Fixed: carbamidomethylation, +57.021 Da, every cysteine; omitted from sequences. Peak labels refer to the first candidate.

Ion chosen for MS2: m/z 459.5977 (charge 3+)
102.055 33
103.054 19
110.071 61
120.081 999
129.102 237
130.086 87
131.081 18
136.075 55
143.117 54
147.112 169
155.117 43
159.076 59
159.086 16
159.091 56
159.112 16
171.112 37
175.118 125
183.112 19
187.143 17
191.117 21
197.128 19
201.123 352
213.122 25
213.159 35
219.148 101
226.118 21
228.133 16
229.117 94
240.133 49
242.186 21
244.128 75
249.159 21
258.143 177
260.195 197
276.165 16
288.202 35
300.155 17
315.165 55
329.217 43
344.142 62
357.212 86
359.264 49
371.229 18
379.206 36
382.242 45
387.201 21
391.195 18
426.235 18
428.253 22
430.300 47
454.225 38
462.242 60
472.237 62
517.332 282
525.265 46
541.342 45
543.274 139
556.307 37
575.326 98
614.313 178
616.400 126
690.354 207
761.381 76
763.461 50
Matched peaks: 120.081 imm. F, 129.102 y1-H2O+, 130.086 y1-NH3+, 131.081 internal SA-CO, 143.117 internal AV-CO, 147.112 y1+, 159.076 internal SA, 171.112 internal AV, 201.123 internal DL-CO, 213.159 internal VL, 226.118 b2-H2O+, 229.117 internal DL, 240.133 internal VSA-H2O, 242.186 y2-H2O+, 244.128 b2+, 258.143 internal VSA, 260.195 y2+, 300.155 internal LDA, 329.217 a3+, 344.142 internal DLD, 357.212 b3+, 359.264 y3+, 371.229 internal SAVL, 382.242 y7++, 430.300 y4+, 454.225 b4-H2O+, 472.237 b4+, 517.332 y5+, 525.265 b5-H2O+, 543.274 b5+, 614.313 b6+, 616.400 y6+, 761.381 b7+, 763.461 y7+
Candidate sequences:
#1 KDLDAAFVSAVLK, 0.99
Molecular formula: C63H105N15O19 | Monoisotopic mass: 1375.7711 Da | Precursor mass error: +0.1 ppm | Matched intensity: 75% | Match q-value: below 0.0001 | Protein: Alanine--tRNA ligase (PHATRDRAFT_15186, B7G7J0) | Residues: 786-798 | Stretches of unproven order: K1-D2

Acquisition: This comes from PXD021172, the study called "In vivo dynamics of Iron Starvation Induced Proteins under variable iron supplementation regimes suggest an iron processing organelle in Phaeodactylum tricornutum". The sample under study is from Phaeodactylum tricornutum. Sample details: material: cells. The digest was prepared with trypsin. The experiment used Q Exactive Plus as its mass spectrometer.